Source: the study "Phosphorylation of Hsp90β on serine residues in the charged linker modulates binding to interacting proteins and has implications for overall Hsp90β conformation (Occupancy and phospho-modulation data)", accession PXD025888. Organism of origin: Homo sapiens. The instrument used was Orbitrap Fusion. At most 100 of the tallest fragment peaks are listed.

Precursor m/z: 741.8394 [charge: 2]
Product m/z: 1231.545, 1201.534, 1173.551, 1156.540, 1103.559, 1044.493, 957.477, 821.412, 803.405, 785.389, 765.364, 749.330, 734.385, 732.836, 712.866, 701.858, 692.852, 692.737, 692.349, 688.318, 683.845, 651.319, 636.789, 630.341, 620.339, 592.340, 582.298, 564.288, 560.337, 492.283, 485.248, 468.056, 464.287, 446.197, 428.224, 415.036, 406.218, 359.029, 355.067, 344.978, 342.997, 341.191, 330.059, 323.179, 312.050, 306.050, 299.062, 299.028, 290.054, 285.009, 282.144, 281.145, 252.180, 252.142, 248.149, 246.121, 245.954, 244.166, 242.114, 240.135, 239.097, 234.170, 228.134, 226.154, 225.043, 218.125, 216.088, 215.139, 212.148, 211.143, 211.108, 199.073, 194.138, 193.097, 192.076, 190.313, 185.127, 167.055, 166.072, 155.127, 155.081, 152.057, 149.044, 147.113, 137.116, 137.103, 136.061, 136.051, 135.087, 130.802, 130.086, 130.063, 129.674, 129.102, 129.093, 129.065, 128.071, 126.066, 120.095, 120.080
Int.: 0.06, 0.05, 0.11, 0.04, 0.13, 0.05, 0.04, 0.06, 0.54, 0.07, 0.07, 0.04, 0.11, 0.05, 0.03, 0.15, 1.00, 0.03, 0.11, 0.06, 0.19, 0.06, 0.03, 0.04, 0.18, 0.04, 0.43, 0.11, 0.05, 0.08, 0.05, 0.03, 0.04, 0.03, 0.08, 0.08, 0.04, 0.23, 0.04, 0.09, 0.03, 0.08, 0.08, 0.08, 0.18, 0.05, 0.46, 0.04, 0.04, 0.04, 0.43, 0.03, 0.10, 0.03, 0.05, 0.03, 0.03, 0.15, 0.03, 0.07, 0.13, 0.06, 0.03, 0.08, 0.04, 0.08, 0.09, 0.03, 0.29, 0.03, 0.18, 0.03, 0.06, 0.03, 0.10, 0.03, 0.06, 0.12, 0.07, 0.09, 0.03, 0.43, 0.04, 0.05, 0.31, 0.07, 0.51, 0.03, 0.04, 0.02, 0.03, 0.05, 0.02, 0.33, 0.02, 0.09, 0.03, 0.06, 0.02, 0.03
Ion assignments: 155.127 (y1), 212.148 (y2), 341.191 (y3), 428.224 (y4), 485.248 (y5), 582.298 (y6), 1201.534 (y11), 282.144 (b2), 492.283 (b4), 620.339 (b5), 734.385 (b6), 137.116 (y1-18), 194.138 (y2-18), 323.179 (y3-18), 564.288 (y6-18), 651.319 (y7-98), 765.364 (y8-98), 1103.559 (y11-98), 803.405 (b7-98), 957.477 (b9-98), 1173.551 (b11-98), 464.287 (a4), 592.340 (a5), 692.852 (prec-98^2), 732.836 (prec-18^2), 242.114 (internal PGS)
Rank 1: R[+10.0083]DPLQNS[+79.9663]PGSEGK[+8.0142]
Conf.: 99%
Close rivals: -
Modified residues: a heavy SILAC label on R1, phosphorylation on S7 and a heavy SILAC label on K13; Molecular formula: C44[13C]12H94N13[15N]6O25P; Species: Homo sapiens